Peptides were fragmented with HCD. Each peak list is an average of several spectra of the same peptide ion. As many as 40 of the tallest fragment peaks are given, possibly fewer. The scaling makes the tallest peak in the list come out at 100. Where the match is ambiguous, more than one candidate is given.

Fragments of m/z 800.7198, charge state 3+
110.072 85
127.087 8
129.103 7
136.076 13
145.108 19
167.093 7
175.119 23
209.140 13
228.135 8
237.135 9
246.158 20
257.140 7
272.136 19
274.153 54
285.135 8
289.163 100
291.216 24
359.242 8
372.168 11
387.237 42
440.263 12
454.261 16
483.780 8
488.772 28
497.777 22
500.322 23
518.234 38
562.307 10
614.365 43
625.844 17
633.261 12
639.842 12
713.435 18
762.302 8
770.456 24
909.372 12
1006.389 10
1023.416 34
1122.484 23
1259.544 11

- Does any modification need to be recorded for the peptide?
  The answer is yes: an iTRAQ 4-plex tag on the N-terminus.

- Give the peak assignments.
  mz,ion
110.072,immonium H
145.108,intact tag
175.119,y1
209.140,int HV-CO
228.135,int IN
237.135,int HV
246.158,a1
257.140,int FH-CO
272.136,y2-NH3
274.153,b1
285.135,int FH
289.163,y2
359.242,a2
372.168,int HSF
387.237,b2
454.261,b7 2+
488.772,b8-H2O 2+
497.777,b8 2+
500.322,b3
518.234,y4
562.307,b9-H2O 2+
614.365,b4
633.261,y5
639.842,b10 2+
713.435,b5
762.302,y6
770.456,b6
909.372,y7
1006.389,y8-NH3
1023.416,y8
1122.484,y9
1259.544,y10

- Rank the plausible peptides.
  (+144.10)-EIINVGHSFHVNFEDNDNR (0.99)